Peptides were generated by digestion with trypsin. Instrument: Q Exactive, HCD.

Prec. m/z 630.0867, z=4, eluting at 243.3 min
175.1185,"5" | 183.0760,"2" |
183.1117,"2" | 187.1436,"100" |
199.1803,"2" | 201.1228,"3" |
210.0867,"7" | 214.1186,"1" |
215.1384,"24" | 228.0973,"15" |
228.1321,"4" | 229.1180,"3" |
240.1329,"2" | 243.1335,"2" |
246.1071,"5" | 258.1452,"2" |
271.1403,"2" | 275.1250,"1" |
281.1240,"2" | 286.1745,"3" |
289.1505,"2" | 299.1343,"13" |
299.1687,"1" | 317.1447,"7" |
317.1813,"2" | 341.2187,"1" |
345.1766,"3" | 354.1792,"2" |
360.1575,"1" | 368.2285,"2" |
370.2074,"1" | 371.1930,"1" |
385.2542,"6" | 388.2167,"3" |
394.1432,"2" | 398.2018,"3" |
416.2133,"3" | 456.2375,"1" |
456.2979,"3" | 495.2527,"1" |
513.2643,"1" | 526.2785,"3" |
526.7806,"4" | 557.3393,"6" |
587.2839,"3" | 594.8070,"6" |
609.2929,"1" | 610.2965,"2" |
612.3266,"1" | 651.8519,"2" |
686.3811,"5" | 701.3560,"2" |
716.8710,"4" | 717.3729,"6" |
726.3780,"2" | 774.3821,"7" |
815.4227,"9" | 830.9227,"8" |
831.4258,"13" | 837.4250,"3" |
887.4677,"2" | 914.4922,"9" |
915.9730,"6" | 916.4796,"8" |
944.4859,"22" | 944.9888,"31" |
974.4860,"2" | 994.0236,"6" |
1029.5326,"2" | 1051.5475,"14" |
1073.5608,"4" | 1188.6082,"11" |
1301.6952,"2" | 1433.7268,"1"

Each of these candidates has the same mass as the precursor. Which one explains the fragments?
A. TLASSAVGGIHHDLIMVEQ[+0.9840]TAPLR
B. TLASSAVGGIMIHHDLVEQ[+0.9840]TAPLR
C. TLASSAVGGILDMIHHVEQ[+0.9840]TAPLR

C fits best. The counts of b and y ions that match are 17 for A, 16 for B and 21 for C.

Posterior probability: 99%
Fragment ions: 175.1185 (y1); 187.1436 (a2); 201.1228 (internal LD-CO); 214.1186 (internal VGG); 215.1384 (b2); 228.0973 (internal ASS-H2O); 228.1321 (internal AVG); 229.1180 (internal LD); 240.1329 (internal SAV-H2O); 246.1071 (internal ASS); 258.1452 (internal SAV); 275.1250 (internal HH); 286.1745 (b3); 317.1447 (internal ASSA); 341.2187 (internal GGIL); 345.1766 (internal SSAV); 360.1575 (internal LDM); 368.2285 (y3-NH3); 385.2542 (y3); 513.2643 (b6-H2O); 526.2785 (y9^2); 526.7806 (y9^2+i); 557.3393 (y5); 594.8070 (y10^2); 686.3811 (y6); 716.8710 (y12^2); 717.3729 (y12^2+i); 726.3780 (b9-H2O); 774.3821 (y13^2); 815.4227 (y7); 830.9227 (y14^2); 831.4258 (y14^2+i); 887.4677 (y15^2); 914.4922 (y8); 915.9730 (y16^2); 916.4796 (y16^2+i); 944.4859 (y17^2); 944.9888 (y17^2+i); 994.0236 (y18^2); 1029.5326 (y19^2); 1051.5475 (y9); 1188.6082 (y10); 1301.6952 (y11)